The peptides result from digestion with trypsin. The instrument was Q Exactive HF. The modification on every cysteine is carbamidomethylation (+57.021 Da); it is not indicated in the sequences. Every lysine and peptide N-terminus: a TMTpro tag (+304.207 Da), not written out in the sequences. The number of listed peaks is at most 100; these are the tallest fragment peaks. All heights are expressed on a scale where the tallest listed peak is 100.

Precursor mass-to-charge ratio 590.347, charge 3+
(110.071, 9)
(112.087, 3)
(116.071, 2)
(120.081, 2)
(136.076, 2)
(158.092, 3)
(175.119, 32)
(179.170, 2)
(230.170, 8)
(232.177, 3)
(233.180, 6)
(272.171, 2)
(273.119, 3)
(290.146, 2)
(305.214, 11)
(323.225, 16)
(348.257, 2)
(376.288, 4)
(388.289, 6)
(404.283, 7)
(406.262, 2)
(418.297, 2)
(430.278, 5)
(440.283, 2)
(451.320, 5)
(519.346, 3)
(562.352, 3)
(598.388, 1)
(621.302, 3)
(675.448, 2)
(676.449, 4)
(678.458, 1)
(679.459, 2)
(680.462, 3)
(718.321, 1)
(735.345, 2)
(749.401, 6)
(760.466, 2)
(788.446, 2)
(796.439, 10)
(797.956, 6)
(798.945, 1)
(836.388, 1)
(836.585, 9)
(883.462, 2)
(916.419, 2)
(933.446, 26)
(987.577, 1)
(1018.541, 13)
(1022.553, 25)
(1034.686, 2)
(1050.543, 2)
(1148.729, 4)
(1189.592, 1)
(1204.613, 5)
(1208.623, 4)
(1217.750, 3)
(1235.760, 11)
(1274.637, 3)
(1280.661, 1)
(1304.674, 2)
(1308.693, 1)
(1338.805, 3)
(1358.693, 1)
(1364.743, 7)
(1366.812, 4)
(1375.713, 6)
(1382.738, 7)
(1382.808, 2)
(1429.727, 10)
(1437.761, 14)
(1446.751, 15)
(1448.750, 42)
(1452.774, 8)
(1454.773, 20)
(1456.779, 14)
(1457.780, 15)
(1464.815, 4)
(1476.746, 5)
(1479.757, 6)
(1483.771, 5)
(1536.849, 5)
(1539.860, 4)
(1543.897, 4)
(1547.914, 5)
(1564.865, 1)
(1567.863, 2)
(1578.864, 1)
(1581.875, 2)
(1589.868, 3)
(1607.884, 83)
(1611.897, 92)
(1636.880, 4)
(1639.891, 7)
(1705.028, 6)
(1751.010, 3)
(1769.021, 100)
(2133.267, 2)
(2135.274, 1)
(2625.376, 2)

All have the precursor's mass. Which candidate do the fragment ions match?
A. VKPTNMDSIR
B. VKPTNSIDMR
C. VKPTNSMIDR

Option C.

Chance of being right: 99%
Marked peaks: 1769.02: precursor, 175.12: y1, 933.45: y8, 305.21: whole tag, 1235.76: b6, 836.59: b2, 404.28: b1, 797.96: b9 2+, 1366.81: b7, 376.29: a1, 1148.73: b5, 158.09: y1-NH3, 1338.81: a7, 621.30: y5, 1217.75: b6-H2O, 112.09: R-NH3 immonium, 273.12: y2-NH3, 735.35: y6, 916.42: y8-NH3, 1034.69: b4, 290.15: y2, 836.39: y7, 718.32: y6-NH3